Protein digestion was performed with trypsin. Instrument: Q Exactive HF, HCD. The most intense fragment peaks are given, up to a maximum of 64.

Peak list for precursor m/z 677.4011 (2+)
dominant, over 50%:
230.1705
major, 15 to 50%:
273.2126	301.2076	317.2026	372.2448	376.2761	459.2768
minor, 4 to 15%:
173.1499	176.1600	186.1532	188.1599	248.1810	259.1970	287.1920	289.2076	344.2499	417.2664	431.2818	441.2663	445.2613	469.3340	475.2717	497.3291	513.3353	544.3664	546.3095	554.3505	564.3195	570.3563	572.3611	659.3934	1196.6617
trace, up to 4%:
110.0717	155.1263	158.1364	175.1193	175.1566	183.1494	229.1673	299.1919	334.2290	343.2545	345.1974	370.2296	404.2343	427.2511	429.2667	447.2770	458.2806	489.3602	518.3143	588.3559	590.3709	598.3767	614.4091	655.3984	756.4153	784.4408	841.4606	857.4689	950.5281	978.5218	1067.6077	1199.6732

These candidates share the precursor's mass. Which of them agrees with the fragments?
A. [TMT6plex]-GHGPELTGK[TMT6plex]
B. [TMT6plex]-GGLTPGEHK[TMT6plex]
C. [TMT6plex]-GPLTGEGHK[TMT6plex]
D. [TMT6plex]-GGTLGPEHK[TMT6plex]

Choice C, [TMT6plex]-GPLTGEGHK[TMT6plex]. b and y ions matched to peaks: 4 for A, 7 for B, 13 for C and 7 for D.

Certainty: high
Fragment annotation: 230.1705 tag ion, 376.2761 y1, 287.1920 b1, 570.3563 y3, 469.3340 a3, 497.3291 b3, 259.1970 a1, 513.3353 y2, 598.3767 b4, 1067.6077 y8, 784.4408 b6, 756.4153 y5, 857.4689 y6, 655.3984 b5, 110.0717 Imm-H, 841.4606 b7, 978.5218 b8, 950.5281 a8